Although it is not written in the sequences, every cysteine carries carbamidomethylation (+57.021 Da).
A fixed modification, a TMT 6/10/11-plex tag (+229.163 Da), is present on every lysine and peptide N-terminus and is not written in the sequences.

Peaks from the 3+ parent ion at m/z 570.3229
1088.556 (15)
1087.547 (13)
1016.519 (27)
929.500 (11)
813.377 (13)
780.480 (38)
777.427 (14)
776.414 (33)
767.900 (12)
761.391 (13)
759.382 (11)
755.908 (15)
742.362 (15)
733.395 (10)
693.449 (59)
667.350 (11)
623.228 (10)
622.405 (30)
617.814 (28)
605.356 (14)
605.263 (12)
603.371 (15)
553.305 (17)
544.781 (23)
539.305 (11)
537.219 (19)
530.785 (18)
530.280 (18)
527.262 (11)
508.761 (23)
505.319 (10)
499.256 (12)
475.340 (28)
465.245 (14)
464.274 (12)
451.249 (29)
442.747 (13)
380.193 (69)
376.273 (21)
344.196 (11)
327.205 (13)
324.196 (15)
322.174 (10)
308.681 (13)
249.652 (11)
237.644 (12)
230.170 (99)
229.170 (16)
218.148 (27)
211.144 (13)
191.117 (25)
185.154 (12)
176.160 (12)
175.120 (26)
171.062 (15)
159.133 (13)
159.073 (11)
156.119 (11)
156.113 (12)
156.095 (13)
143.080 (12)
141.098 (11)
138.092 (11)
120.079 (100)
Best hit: EREDAVSAFVK (secure)
Chemical formula: C70[13C]8H127N17[15N]2O23 | Precursor mass error: -5.4 ppm | Share of listed intensity explained: 48% | Backbone bonds with an ion: 6 of 10 | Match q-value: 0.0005 | Protein: DEAD box RNA helicase CiRH10 (HaLaN_19149, A0A699ZGT1) | Order not shown by the fragments: E1-D4, A5-V6
Fragment matches: Imm-F = 120.079; whole tag = 230.170; b2-NH3^2 = 249.652; y1 = 376.273; b4^2 = 380.193; b6^2 = 465.245; y2 = 475.340; b7^2 = 508.761; b9^2 = 617.814; y3 = 622.405; b10^2 = 667.350; y4 = 693.449; b4-NH3 = 742.362; b4 = 759.382; y5 = 780.480; b6 = 929.500; b7 = 1016.519; b8 = 1087.547; b8+i = 1088.556

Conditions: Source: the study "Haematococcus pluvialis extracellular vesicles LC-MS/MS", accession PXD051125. Sample conditions: organism: Haematococcus pluvialis; material: extracellular vesicles from culture medium; treatment: high light (350 µmol/m2/s) and sodium acetate (45 mM) stress; extract: exosome protein extraction kit, tryptic peptides; method: TMT labelling, HPLC fractionation, LC-MS/MS. Proteolytic enzyme: trypsin.